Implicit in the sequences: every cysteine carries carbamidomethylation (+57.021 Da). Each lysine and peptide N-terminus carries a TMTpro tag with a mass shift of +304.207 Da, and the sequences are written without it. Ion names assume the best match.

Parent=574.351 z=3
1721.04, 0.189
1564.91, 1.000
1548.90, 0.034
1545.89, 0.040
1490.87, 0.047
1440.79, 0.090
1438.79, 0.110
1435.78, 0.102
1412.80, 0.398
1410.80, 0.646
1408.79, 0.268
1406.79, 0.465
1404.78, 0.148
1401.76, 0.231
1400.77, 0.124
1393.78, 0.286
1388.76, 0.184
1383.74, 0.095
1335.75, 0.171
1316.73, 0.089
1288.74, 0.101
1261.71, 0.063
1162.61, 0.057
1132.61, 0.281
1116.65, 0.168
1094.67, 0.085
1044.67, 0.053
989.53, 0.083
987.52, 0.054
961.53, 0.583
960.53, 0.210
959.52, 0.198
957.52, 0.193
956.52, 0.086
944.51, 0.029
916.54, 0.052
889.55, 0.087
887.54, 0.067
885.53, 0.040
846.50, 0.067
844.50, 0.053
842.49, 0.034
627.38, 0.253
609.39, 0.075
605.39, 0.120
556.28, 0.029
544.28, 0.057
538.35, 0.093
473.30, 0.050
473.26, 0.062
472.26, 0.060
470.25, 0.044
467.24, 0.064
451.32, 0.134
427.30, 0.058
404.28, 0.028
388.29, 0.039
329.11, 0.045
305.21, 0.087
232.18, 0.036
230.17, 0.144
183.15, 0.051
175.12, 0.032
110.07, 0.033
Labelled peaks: none made
Shortlist: unidentified
Precursor neutral mass: 1720.031 Da

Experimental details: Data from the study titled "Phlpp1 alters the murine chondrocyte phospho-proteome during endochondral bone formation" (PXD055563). Sample: Mus musculus. Sample details: material: chondrocytes; extract: total protein (unenriched); fraction: 09. Cleaved with trypsin. MS used: Orbitrap Fusion Lumos.